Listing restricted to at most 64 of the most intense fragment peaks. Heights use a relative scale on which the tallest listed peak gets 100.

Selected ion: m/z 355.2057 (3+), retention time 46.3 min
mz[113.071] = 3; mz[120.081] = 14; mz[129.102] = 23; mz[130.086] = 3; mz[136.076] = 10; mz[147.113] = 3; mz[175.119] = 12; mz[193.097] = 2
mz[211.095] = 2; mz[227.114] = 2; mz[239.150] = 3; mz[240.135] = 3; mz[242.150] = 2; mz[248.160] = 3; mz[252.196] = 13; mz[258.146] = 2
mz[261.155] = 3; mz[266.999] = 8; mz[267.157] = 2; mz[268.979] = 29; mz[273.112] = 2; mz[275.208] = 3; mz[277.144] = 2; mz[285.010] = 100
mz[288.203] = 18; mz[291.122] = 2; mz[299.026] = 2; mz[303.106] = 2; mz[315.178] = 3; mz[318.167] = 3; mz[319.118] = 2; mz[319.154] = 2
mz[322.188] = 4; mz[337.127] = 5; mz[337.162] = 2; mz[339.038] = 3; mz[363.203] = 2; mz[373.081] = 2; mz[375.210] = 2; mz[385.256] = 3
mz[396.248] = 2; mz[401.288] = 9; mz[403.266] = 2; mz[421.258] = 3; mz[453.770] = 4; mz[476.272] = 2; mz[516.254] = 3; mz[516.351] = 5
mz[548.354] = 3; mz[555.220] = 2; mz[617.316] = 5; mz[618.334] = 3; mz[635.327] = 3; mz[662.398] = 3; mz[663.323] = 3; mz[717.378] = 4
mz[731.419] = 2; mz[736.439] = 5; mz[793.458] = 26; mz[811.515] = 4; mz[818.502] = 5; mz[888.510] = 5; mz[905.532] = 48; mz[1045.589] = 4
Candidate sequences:
  GTSRNFILR (firm, 99%)
Theoretical neutral mass: 1062.5934 Da; Error: +1.7 ppm; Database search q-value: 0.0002; Protein: Echinoderm microtubule-associated protein-like 4 (EML4, Q9HC35); Residues: 569-577
Annotated peaks: 120.081: F immonium; 175.119: y1; 193.097: b4-NH3^2; 288.203: y2; 401.288: y3; 516.254: b5; 548.354: y4; 635.327: a6; 662.398: y5; 663.323: b6; 818.502: y6; 888.510: y7-NH3; 905.532: y7
Probable second peptide in the scan: GVLGGYIQKK [z=3] - 147.113: y1; 275.208: y2; 403.266: y3; 516.351: y4; 736.439: y6; 793.458: y7

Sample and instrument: Sample origin: Homo sapiens. Sample conditions: material: primary tumor tissue (colon); clinical group: gastrointestinal stromal tumor; extract: HLA class I peptides (W6/32 immunoprecipitation). There was no protease digestion in this experiment. Instrument of acquisition: Orbitrap Ascend.